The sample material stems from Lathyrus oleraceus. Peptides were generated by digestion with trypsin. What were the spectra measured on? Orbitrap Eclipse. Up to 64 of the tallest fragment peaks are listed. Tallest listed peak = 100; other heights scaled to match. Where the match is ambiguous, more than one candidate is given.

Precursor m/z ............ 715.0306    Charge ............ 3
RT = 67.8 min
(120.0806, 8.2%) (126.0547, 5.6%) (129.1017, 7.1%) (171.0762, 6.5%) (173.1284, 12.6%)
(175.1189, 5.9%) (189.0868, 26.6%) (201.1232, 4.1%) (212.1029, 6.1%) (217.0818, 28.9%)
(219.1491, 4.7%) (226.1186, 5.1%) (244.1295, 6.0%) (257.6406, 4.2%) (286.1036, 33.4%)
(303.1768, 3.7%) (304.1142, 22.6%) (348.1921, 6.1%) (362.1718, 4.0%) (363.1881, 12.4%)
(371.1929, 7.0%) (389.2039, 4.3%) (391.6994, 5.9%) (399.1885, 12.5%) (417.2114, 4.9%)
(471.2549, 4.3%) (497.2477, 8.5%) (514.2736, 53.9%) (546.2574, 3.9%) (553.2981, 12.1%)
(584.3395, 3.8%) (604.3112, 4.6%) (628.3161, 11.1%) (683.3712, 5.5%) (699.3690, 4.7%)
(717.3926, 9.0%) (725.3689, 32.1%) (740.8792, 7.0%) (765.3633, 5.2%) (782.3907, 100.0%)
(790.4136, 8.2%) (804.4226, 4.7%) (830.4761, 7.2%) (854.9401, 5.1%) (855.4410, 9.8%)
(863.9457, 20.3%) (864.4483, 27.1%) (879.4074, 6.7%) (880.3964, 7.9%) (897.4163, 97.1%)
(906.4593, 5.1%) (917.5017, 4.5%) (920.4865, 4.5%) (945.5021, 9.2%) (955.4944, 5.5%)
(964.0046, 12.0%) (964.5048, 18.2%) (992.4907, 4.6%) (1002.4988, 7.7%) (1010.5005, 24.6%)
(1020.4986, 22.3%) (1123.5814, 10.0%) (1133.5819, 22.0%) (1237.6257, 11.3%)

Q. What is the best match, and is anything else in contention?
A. SESIFVDKNLIDGPNPNQR
Probability correct: 99%

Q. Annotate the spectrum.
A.
immonium F: 120.0806
int. SI-CO: 173.1284
y1: 175.1189
a2: 189.0868
int. SI: 201.1232
int. PN: 212.1029
b2: 217.0818
int. DK: 244.1295
y4^2+: 257.6406
b3-H2O: 286.1036
y2: 303.1768
b3: 304.1142
int. SIF: 348.1921
int. FVD: 362.1718
y6^2+: 363.1881
y7^2+: 391.6994
b4-H2O: 399.1885
int. DKNL: 471.2549
y4-NH3: 497.2477
y4: 514.2736
b5-H2O: 546.2574
y5: 628.3161
y12^2+: 683.3712
y6: 725.3689
y13^2+: 740.8792
y7-NH3: 765.3633
y7: 782.3907
y14^2+: 790.4136
y15-NH3^2+: 855.4410
y8-H2O: 879.4074
y8-NH3: 880.3964
y8: 897.4163
b8: 906.4593
y16^2+: 920.4865
y17-NH3^2+: 955.4944
y17^2+: 964.0046
y17^2+ isotope: 964.5048
y9-H2O: 992.4907
y9: 1010.5005
b9: 1020.4986
y10: 1123.5814
b10: 1133.5819
y11: 1237.6257

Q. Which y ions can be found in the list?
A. y1, y2, y4, y5, y6, y7, y8, y9, y10, y11, y12, y13, y14, y16 and y17.

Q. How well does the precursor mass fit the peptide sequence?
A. The m/z calculates to 715.0308, so the error is -0.3 ppm.

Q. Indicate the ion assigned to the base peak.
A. Peak m/z 782.3907 -> y7: the last 7 residues (GPNPNQR), charge 1+.

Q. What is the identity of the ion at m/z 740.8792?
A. Peak at m/z 740.8792, assigned y13^2+: the last 13 residues (DKNLIDGPNPNQR), charge 2+.